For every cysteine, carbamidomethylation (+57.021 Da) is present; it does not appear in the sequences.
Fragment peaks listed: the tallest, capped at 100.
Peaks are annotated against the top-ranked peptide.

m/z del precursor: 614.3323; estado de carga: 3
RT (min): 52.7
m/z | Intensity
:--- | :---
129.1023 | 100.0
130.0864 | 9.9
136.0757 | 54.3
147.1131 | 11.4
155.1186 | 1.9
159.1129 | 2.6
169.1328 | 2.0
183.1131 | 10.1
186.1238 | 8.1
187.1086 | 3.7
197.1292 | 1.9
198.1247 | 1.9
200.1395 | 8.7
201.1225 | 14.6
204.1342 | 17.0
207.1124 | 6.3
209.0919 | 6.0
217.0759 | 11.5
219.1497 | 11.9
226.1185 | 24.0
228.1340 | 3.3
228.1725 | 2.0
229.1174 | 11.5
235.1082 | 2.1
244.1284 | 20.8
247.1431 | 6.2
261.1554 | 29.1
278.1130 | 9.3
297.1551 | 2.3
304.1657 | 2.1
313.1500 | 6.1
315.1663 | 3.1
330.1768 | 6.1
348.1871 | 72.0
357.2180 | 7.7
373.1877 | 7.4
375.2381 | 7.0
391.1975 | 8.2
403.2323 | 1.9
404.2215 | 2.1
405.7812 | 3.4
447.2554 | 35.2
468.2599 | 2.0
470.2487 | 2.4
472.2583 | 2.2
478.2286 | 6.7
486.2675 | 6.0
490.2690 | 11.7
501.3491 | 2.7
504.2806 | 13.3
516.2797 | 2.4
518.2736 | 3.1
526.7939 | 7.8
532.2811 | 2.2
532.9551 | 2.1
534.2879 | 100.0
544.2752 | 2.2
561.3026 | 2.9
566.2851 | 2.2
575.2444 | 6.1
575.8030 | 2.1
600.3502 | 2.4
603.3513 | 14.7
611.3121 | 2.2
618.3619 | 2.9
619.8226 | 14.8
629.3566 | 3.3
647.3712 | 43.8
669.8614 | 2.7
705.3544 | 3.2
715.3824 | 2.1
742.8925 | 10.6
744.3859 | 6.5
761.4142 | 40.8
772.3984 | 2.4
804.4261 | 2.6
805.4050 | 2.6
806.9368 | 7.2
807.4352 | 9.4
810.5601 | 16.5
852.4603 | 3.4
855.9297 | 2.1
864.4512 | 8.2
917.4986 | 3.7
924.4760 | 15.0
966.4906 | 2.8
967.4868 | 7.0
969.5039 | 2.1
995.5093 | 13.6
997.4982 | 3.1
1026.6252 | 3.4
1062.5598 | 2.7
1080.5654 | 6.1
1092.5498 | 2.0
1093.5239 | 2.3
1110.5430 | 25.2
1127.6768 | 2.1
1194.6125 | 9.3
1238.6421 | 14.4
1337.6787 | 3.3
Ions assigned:
mz,ion
129.1023,y1-H2O
534.2879,y6
348.1871,y4
136.0757,imm Y
647.3712,y7
761.4142,y8
447.2554,y5
261.1554,y3
1110.5430,y11
244.1284,y3-NH3
204.1342,y2
924.4760,y9
619.8226,y12²⁺
603.3513,b5
201.1225,a2
1238.6421,y12
995.5093,y10
504.2806,b4
219.1497,int(FV-CO)
490.2690,int(DKFV)
229.1174,b2
147.1131,y1
742.8925,y14²⁺
130.0864,y1-NH3
807.4352,y15²⁺+i
278.1130,int(YN)
1194.6125,b10
200.1395,int(NL-CO)
391.1975,int(DKF)
864.4512,y16²⁺
186.1238,y2-H2O
806.9368,y15²⁺
375.2381,int(KFV)
478.2286,int(KDAY)
744.3859,y8-NH3
207.1124,int(AY-CO)
247.1431,int(FV)
1080.5654,b9
330.1768,y4-H2O
486.2675,b4-H2O
917.4986,b8
187.1086,y2-NH3
228.1340,int(NL)
629.3566,y7-H2O
315.1663,int(KDA)
1062.5598,b9-H2O
516.2797,y6-H2O
1093.5239,y11-NH3
532.2811,b9-NH3²⁺
611.3121,y12-NH3²⁺
235.1082,int(AY)
855.9297,y16-NH3²⁺
228.1725,int(VK)
Ranked matches:
- IDKFVKDAYNLSVSGGK (99%)
Modifications: none | Elemental formula: C83H133N21O26 | Precursor error: +1.1 ppm | Intensity explained: 81% | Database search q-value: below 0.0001 | Protein's organism: Streptococcus mutans | Residues whose order the peaks leave open: none

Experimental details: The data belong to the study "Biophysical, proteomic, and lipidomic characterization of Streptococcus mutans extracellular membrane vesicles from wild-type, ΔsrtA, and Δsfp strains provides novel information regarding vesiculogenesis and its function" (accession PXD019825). The sample was obtained from Streptococcus mutans serotype C. Conditions of this sample: material: cytoplasmic membrane; medium: Terleckyj defined medium; genotype: sfp deletion. Digestion enzyme: trypsin. Instrument | Q Exactive HF.